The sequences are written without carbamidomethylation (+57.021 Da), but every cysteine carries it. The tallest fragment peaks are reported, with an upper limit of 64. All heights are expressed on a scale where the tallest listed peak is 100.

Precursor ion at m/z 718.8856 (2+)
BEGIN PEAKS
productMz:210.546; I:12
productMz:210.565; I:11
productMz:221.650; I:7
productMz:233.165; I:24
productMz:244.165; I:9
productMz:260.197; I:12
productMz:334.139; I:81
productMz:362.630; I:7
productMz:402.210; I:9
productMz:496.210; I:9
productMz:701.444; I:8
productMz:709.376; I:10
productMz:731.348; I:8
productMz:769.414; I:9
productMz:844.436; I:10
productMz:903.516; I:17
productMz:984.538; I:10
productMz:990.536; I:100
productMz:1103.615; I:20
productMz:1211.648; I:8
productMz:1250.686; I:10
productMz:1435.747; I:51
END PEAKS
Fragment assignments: [(260.20, "y2 +LK"), (701.44, "y6"), (903.52, "y8 +SD"), (990.54, "y9 +S"), (1103.62, "y10 +I"), (1250.69, "y11 +F"), (334.14, "b3 +GEF")]
Best candidate: GEFISSDKLEALK
How sure: 99%
Molecular formula: C64H105N15O22
Monoisotopic mass: 1435.7559 Da
Matched intensity: 56%
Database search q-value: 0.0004
Source protein: C-phycocyanin subunit beta (cpcB, P03944)
Residues: 16-28
Order taken from the database: G1-E2, S6-D7, K8-A11, L12-K13

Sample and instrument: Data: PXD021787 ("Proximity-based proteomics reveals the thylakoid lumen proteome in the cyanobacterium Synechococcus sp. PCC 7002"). Species in the dataset: Synechococcus sp. and Picosynechococcus sp. PCC 7002. Sample conditions: strain: PCC 7002; material: cells; medium: A+ medium, 37 °C, continuous light; treatment: biotin-phenol 2.5 mM 30 min then H2O2 10 mM 1 min (APEX2 labelling); extract: streptavidin enrichment of biotinylated proteins, on-bead trypsin digest. Proteins were digested with trypsin. Measured on Q Exactive HF-X. Fragment m/z values are singly charged equivalents where a charge could be assigned, and as recorded otherwise.